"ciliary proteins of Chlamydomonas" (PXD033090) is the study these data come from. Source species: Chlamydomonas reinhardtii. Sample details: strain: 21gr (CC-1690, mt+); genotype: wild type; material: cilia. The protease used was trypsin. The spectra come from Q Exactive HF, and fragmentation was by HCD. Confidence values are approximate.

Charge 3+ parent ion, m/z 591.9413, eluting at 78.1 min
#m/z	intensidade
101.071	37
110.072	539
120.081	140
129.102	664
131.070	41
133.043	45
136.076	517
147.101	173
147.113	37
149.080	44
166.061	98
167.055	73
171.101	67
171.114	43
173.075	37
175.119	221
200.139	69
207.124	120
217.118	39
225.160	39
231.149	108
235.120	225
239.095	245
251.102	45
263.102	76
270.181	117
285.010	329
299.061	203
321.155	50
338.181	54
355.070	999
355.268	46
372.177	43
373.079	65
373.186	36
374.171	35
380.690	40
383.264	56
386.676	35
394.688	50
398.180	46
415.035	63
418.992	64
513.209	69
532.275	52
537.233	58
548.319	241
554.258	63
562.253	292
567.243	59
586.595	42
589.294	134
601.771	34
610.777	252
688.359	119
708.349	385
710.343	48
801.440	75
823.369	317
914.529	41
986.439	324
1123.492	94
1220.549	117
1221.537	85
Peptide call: KFDYPHYDC[+57.0215]PLYR
Reliability: 0.99
Molecular formula: C83H112N20O22S
Calculated monoisotopic mass: 1772.7981 Da
Intensity explained: 49%
Bonds covered: 8 of 12
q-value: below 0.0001
Explained peaks: {"110.072": "imm. H", "120.081": "imm. F", "133.043": "imm. C(cam)", "136.076": "imm. Y", "175.119": "y1", "207.124": "int PH-CO", "235.120": "int PH", "263.102": "int FD", "321.155": "y2-NH3", "338.181": "y2", "373.186": "b3-H2O", "374.171": "b3-NH3", "394.688": "b6++", "398.180": "int YPH", "513.209": "int DYPH", "537.233": "b4-NH3", "548.319": "y4", "554.258": "b4", "562.253": "y8++", "601.771": "y9-H2O++", "610.777": "y9++", "708.349": "y5", "823.369": "y6", "986.439": "y7", "1123.492": "y8", "1220.549": "y9"}